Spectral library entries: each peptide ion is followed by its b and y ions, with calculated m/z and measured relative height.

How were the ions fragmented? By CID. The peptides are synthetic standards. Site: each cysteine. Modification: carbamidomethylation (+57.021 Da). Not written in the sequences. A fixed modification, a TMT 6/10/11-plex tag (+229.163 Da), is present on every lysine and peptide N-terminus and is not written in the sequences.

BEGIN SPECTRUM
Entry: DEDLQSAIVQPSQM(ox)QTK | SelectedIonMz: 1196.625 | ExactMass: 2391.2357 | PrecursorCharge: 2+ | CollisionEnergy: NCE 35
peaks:
* 474.240,31 (b2+)
* 477.323,31 (y2+)
* 589.267,344 (b3+)
* 702.351,94 (b4+)
* 830.409,312 (b5+)
* 917.441,188 (b6+)
* 960.009,31 (y15++)
* 967.508,31 (y6+)
* 988.478,500 (b7+)
* 1064.561,969 (y7+)
* 1101.562,906 (b8+)
* 1200.631,250 (b9+)
* 1291.688,312 (y9+)
* 1328.690,1000 (b10+)
* 1404.772,156 (y10+)
* 1475.809,94 (y11+)
* 1562.841,94 (y12+)
* 1690.900,31 (y13+)
* 1803.984,94 (y14+)
END SPECTRUM

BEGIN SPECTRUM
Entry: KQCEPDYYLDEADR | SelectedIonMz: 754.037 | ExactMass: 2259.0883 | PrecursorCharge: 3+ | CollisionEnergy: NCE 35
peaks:
* 294.218,10 (b1++)
* 358.247,30 (b2++)
* 361.183,60 (y3+)
* 438.262,70 (b3++)
* 490.226,280 (y4+)
* 502.784,260 (b4++)
* 551.310,30 (b5++)
* 587.428,40 (b1+)
* 605.253,50 (y5+)
* 608.823,1000 (b6++)
* 690.355,210 (b7++)
* 715.487,30 (b2+)
* 718.337,70 (y6+)
* 771.887,210 (b8++)
* 773.312,30 (y12++)
* 828.429,110 (b9++)
* 837.341,10 (y13++)
* 881.400,70 (y7+)
* 885.942,780 (b10++)
* 950.464,180 (b11++)
* 985.982,30 (b12++)
* 1004.560,70 (b4+)
* 1043.496,440 (b13++)
* 1044.463,400 (y8+)
* 1159.490,20 (y9+)
* 1216.640,20 (b6+)
* 1256.543,170 (y10+)
* 1385.586,10 (y11+)
END SPECTRUM

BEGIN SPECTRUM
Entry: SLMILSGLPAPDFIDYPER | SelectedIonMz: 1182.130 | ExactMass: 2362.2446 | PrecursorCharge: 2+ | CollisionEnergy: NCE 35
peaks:
* 401.214,60 (y3+)
* 430.286,50 (b2+)
* 561.327,220 (b3+)
* 564.278,470 (y4+)
* 576.272,10 (y9++)
* 611.791,10 (y10++)
* 660.317,20 (y11++)
* 674.411,280 (b4+)
* 679.305,50 (y5+)
* 716.859,10 (y12++)
* 787.495,320 (b5+)
* 788.886,20 (y14++)
* 792.389,20 (y6+)
* 874.527,190 (b6+)
* 901.970,20 (y16++)
* 931.548,340 (b7+)
* 939.457,360 (y7+)
* 1024.032,10 (y18++)
* 1044.632,840 (b8+)
* 1054.484,20 (y8+)
* 1141.685,50 (b9+)
* 1151.537,190 (y9+)
* 1212.722,110 (b10+)
* 1222.574,50 (y10+)
* 1319.627,1000 (y11+)
* 1424.802,150 (b12+)
* 1432.711,170 (y12+)
* 1489.732,210 (y13+)
* 1571.870,20 (b13+)
* 1576.764,290 (y14+)
* 1684.955,30 (b14+)
* 1689.848,200 (y15+)
* 1799.981,270 (b15+)
* 1802.932,70 (y16+)
* 1933.973,50 (y17+)
* 1963.045,70 (b16+)
END SPECTRUM

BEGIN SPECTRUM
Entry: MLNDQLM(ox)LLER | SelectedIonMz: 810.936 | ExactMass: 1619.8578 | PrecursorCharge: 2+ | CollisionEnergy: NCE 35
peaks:
* 304.162,10 (y2+)
* 361.211,130 (b1+)
* 417.246,40 (y3+)
* 474.295,120 (b2+)
* 530.330,50 (y4+)
* 588.338,70 (b3+)
* 677.365,40 (y5+)
* 703.365,1000 (b4+)
* 790.449,80 (y6+)
* 831.423,80 (b5+)
* 918.508,540 (y7+)
* 944.507,360 (b6+)
* 1033.535,40 (y8+)
* 1091.543,140 (b7+)
* 1147.578,140 (y9+)
* 1204.627,50 (b8+)
* 1260.662,120 (y10+)
* 1317.711,60 (b9+)
* 1446.753,170 (b10+)
END SPECTRUM